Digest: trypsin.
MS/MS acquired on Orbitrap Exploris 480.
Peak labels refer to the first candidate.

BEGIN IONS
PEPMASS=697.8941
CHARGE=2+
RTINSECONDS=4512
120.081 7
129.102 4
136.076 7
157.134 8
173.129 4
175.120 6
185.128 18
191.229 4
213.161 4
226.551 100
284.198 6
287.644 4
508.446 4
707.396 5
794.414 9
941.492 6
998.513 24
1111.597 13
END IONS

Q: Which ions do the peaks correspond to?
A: y1 +R 175.12; y7 707.40; y8 +S 794.41; y9 +F 941.49; y10 +G 998.51; y11 +I 1111.60; b2 +LA 185.13; b3 +V 284.20; a2 157.13; int VI 213.16; imm(F) 120.08; imm(Y) 136.08

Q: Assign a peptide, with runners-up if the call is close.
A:
1. LAVIGFSGGAYLAR (secure)

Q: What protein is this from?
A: Uncharacterized protein (FOMPIDRAFT_42267, S8F9T3, Fomitopsis schrenkii), residues 116 to 129.

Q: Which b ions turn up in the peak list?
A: b2 and b3.

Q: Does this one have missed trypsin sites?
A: Missed sites: 0.

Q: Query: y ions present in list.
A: y1, y7, y8, y9, y10 and y11.